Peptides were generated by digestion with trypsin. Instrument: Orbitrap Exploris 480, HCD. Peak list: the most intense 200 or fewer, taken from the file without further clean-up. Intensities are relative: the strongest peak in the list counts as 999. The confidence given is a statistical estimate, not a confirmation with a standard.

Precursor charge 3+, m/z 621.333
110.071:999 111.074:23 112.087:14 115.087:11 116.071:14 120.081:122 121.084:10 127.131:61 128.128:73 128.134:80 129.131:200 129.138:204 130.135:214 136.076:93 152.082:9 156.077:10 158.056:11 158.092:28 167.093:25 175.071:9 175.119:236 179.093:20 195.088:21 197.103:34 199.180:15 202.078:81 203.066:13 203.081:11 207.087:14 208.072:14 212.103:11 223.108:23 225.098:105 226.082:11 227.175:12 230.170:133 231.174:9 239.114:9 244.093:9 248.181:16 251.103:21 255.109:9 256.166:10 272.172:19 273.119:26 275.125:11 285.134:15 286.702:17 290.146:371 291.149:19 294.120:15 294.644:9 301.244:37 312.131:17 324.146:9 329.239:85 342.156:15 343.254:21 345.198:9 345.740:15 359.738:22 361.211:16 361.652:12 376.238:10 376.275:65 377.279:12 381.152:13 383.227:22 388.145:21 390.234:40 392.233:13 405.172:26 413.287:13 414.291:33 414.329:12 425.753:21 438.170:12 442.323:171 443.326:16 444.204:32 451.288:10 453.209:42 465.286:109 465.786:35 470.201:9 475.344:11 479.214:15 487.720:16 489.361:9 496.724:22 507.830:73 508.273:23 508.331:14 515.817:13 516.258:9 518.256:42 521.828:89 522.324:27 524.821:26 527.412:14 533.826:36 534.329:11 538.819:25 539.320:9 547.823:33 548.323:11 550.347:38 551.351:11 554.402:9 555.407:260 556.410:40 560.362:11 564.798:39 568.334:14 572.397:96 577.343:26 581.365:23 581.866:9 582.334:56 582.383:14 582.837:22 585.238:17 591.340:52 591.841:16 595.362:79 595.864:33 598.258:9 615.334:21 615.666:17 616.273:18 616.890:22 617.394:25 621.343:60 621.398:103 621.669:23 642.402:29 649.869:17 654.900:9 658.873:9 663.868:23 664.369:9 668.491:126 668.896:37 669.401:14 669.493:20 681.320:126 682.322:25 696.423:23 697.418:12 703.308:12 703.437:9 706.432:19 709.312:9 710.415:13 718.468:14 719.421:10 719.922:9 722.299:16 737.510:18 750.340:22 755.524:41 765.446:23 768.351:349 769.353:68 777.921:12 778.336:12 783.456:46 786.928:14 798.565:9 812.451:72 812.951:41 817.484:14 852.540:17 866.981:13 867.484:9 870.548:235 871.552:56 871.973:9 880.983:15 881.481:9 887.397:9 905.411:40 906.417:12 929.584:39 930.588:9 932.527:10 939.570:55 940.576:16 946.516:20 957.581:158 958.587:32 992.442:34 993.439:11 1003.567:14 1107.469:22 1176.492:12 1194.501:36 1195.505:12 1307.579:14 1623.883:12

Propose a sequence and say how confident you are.
[TMT6plex]-VLLLSDSHSYIDDR
Est. probability: 99%

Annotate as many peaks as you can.
y1 175.12, y2 290.15, y3 405.17, y4 518.26, y5 681.32, y6 768.35, y7 905.41, y7(2+) 453.21, y8 992.44, y8(2+) 496.72, y9 1107.47, y10 1194.50, y11 1307.58, b1 329.24, b2 442.32, b3 555.41, b4 668.49, b5 755.52, b6 870.55, b7 957.58, b8(2+) 547.82, b9(2+) 591.34, b12(2+) 786.93, y1-NH3 158.09, y2-NH3 273.12, y3-NH3 388.15, y6-H2O 750.34, y7-H2O 887.40, y7-H2O(2+) 444.20, y8-H2O(2+) 487.72, y10-H2O 1176.49, b5-H2O 737.51, b6-H2O 852.54, b7-H2O 939.57, b8-H2O(2+) 538.82, b9-H2O(2+) 582.33, b10-H2O(2+) 663.87, b12-H2O(2+) 777.92, a1 301.24, a2 414.33, a3 527.41, a7 929.58, p-H2O(3+) 615.33, internal SD-CO 175.07, internal SH-CO 197.10, internal LL-CO 199.18, internal SD 203.07, internal SH-H2O 207.09, internal SY-CO 223.11, internal SH 225.10, internal LL 227.18, internal SY 251.10, internal SHS-H2O 294.12, internal SHS 312.13, internal SYID 479.21, H immonium 110.07, R-NH3 immonium 112.09, Y immonium 136.08, whole tag 230.17, reporter 127.13, reporter 128.13, reporter 128.13, reporter 129.13, reporter 129.14, reporter 130.14, H immonium 13C 111.07, whole tag 13C 231.17, y2 13C 291.15, b2 13C 443.33, b8-H2O(2+) 13C 539.32, b8(2+) 13C 548.32, b3 13C 556.41, b9-H2O(2+) 13C 582.84, b9(2+) 13C 591.84, p-H2O(3+) 13C 615.67, b10-H2O(2+) 13C 664.37, b4 13C 669.49, y5 13C 682.32, y6 13C 769.35, b6 13C 871.55, y7 13C 906.42, a7 13C 930.59, b7-H2O 13C 940.58, b7 13C 958.59, y8 13C 993.44, y10 13C 1195.51

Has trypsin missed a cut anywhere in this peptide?
None.

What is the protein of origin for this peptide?
Phosphoesterase (EU348_14060, A0A411DPH2, Chryseobacterium indologenes), residues 4 to 17.

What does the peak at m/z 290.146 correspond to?
m/z: 290.146 | Ion: y2 | Description: the last 2 residues (DR), charge 1+

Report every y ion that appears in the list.
y1, y2, y3, y4, y5, y6, y7, y8, y9, y10 and y11.